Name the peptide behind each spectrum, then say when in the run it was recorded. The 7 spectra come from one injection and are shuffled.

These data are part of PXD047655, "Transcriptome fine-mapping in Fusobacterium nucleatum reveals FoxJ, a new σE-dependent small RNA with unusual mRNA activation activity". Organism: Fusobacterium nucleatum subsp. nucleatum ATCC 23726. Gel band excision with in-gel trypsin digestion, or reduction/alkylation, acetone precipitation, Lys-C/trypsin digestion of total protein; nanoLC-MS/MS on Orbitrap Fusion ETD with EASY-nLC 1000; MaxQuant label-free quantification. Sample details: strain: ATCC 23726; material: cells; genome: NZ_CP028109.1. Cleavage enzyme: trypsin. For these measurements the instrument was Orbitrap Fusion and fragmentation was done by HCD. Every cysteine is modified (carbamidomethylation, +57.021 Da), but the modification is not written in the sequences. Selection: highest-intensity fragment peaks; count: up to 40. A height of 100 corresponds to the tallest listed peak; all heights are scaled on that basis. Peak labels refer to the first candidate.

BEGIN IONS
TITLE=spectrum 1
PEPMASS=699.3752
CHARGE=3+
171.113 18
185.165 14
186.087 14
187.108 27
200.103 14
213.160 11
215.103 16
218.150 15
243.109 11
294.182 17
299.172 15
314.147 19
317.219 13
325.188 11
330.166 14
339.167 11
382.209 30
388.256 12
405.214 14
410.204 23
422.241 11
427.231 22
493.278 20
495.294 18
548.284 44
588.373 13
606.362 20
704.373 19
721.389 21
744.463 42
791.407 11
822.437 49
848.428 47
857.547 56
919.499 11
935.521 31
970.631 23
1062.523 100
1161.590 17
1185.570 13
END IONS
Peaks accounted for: 294.18 y_2 +FK; 422.24 y_3 +Q; 493.28 y_4 +A; 606.36 y_5 +L; 721.39 y_6 +D; 822.44 y_7 +T; 935.52 y_8 +L; 548.28 b_4; 704.37 b_6 +GV; 791.41 b_7 +S; 848.43 b_8 +G; 1062.52 b_10 +VD; 1161.59 b_11 +V; 405.21 y_3-NH3; 185.17 int. VL-CO; 187.11 int. VS; 200.10 int. AQ; 213.16 int. VL; 215.10 int. VD; 330.17 int. LTD
Proposed peptide: LRYDGVSGVDVLTDLAQFK - 0.99
RT: 115.3 min

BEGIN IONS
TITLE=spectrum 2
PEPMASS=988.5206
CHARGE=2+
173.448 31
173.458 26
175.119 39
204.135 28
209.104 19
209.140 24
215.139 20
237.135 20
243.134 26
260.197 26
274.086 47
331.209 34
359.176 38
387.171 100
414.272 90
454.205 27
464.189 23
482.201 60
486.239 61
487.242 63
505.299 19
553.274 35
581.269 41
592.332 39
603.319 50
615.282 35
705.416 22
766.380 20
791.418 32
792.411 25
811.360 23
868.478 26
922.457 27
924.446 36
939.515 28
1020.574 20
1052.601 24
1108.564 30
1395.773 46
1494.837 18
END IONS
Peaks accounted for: 260.20 y_2 +LK; 505.30 y_5 +GST; 592.33 y_6 +S; 705.42 y_7 +L; 868.48 y_8 +Y; 939.52 y_9 +A; 1052.60 y_10 +L; 1395.77 y_13 +TEI; 1494.84 y_14 +V; 482.20 b_5; 581.27 b_6 +V; 811.36 b_8 +TE; 924.45 b_9 +I; 1108.56 b_11 +LA; 464.19 b_5-H2O; 454.21 a_5; 553.27 a_6
Proposed peptide: TGN[Deamidated]AHVTEILAYLSGSTLK - 0.95
RT: 124.5 min

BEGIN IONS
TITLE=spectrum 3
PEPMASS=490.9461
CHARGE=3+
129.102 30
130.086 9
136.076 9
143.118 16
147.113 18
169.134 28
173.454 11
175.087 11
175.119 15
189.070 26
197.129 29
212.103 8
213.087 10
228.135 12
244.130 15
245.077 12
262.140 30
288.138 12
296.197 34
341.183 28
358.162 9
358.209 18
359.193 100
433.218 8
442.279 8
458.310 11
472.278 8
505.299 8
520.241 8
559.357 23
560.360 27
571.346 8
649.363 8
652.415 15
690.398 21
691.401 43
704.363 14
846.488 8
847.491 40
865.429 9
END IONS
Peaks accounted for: 147.11 y_1 +K; 262.14 y_2 +N[Deamidated]; 359.19 y_3 +P; 472.28 y_4 +I; 571.35 y_5 +V; 520.24 b_4; 704.36 b_6 +IA; 129.10 y_1-H2O; 130.09 y_1-NH3; 244.13 y_2-H2O; 341.18 y_3-H2O; 296.20 int. PVV; 358.16 int. DEI
Proposed peptide: FKDEIAPVVIPN[Deamidated]K - 0.99
RT: 76.6 min

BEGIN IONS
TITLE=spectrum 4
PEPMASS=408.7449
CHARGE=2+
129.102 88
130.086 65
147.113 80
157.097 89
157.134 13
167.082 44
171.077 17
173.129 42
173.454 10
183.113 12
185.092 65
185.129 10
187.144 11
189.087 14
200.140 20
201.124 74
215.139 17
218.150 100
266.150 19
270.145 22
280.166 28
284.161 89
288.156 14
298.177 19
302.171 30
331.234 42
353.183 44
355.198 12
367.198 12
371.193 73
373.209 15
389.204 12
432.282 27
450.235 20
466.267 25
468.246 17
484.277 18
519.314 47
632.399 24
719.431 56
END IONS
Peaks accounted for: 147.11 y_1 +K; 218.15 y_2 +A; 331.23 y_3 +L; 432.28 y_4 +T; 519.31 y_5 +S; 632.40 y_6 +L; 719.43 y_7 +S; 185.09 b_2 +PS; 298.18 b_3 +L; 129.10 y_1-H2O; 130.09 y_1-NH3; 200.14 y_2-H2O; 201.12 y_2-NH3; 167.08 b_2-H2O; 280.17 b_3-H2O; 367.20 b_4-H2O; 468.25 b_5-H2O; 157.10 a_2; 157.13 int. LA-CO; 171.08 int. ST-H2O; 185.13 int. LA; 187.14 int. TL-CO; 189.09 int. ST; 215.14 int. TL; 270.15 int. SLS-H2O; 284.16 int. LST-H2O; 288.16 int. SLS; 302.17 int. LST; 373.21 int. STLA; 389.20 int. SLST
Proposed peptide: PSLSTLAK - 0.99
RT: 53.9 min

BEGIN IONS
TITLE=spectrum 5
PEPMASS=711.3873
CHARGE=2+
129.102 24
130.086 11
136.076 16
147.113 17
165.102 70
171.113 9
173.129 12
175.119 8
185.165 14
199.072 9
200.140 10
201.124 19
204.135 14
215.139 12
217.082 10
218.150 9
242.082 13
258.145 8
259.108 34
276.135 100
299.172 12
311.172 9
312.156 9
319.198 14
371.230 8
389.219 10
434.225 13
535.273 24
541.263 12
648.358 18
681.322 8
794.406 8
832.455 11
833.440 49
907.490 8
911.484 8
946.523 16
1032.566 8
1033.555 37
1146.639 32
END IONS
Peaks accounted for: 147.11 y_1 +K; 218.15 y_2 +A; 319.20 y_3 +T; 434.23 y_4 +N[Deamidated]; 535.27 y_5 +T; 648.36 y_6 +L; 833.44 y_8 +GQ; 946.52 y_9 +L; 1033.56 y_10 +S; 1146.64 y_11 +L; 276.14 b_2 +FQ; 389.22 b_3 +L; 129.10 y_1-H2O; 130.09 y_1-NH3; 200.14 y_2-H2O; 201.12 y_2-NH3; 259.11 b_2-NH3; 171.11 int. LG; 199.07 int. TN[Deamidated]-H2O; 215.14 int. LT; 217.08 int. TN[Deamidated]; 258.15 int. SLG; 299.17 int. LGQ; 371.23 int. LSLG
Proposed peptide: FQLSLGQLTN[Deamidated]TAK - 0.99
RT: 98.5 min

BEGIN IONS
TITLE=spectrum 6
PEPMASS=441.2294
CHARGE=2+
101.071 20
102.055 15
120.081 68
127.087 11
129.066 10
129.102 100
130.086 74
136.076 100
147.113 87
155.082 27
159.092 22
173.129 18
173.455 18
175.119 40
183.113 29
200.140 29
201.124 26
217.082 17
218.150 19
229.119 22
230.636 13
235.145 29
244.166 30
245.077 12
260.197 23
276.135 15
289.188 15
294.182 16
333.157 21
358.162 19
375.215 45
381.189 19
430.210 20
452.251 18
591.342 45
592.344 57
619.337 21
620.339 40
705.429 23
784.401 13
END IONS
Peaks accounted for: 147.11 y_1 +K; 218.15 y_2 +A; 289.19 y_3 +A; 452.25 y_4 +Y; 784.40 y_7 +GFQ; 155.08 b_2 +PG; 430.21 b_4 +FQ; 129.10 y_1-H2O; 130.09 y_1-NH3; 200.14 y_2-H2O; 201.12 y_2-NH3; 127.09 a_2; 333.16 int. GFQ; 101.07 Imm-Q; 120.08 Imm-F; 136.08 Imm-Y
Proposed peptide: PGFQYAAK - 0.99
RT: 66.4 min

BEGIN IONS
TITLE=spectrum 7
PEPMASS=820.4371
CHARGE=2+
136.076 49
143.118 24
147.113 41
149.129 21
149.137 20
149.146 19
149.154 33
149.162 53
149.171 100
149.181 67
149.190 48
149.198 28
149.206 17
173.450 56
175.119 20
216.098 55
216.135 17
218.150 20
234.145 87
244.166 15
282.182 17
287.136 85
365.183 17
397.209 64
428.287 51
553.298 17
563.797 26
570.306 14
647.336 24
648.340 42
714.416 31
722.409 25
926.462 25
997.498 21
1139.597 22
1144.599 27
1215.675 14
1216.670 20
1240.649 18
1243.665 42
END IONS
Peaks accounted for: 147.11 y_1 +K; 234.15 y_2 +S; 397.21 y_3 +Y; 553.30 y_5 +GV; 926.46 y_10; 997.50 y_11 +A; 1139.60 y_12 +K[Methyl]; 570.31 y_12²⁺; 1240.65 y_13 +T; 216.10 b_2 +TN; 287.14 b_3 +A; 714.42 b_7; 1144.60 b_13; 1243.67 b_14 +V; 216.14 y_2-H2O; 563.80 b_13-H2O²⁺; 1215.68 a_14; 244.17 int. TK[Methyl]; 428.29 int. AITK[Methyl]; 136.08 Imm-Y; 1216.67 a_14 13C
Proposed peptide: TNAITK[Methyl]AGTGGTGVYSK - 0.90
RT: 42.9 min